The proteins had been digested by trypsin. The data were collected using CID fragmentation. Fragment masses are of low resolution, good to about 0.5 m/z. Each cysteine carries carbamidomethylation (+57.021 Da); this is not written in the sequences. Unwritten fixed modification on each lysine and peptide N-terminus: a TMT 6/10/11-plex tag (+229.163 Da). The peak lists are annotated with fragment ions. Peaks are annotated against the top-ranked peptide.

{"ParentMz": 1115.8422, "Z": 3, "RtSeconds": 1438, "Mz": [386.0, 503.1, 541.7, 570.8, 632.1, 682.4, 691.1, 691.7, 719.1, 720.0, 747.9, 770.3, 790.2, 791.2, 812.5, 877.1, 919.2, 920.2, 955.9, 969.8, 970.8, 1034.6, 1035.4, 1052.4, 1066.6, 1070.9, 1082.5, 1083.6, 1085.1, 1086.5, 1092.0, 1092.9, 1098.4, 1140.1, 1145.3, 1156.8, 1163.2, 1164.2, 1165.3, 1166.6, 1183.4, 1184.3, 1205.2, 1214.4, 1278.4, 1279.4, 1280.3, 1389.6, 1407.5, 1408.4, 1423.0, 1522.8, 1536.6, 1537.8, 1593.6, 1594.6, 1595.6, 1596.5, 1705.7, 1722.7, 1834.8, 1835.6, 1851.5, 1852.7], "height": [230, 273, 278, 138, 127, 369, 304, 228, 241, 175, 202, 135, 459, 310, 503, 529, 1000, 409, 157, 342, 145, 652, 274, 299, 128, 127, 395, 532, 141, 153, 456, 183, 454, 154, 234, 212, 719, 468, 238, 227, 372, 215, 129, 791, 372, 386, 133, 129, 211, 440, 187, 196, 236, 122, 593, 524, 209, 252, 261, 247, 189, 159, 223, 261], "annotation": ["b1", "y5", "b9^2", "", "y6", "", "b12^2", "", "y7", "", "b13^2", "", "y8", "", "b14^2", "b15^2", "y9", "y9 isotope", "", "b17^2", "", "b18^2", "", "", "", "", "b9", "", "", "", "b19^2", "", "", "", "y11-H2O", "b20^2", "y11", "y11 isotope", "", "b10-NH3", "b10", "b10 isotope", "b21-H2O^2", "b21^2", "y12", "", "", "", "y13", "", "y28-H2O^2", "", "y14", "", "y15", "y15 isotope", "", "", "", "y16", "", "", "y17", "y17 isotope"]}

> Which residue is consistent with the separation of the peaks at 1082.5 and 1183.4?
The gap amounts to 100.9; the matching residue is threonine (T) at residue mass 101.0.

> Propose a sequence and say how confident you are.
{"RPGASPTGETPTIEEGEEDEDEASEAEGAR": "99%"}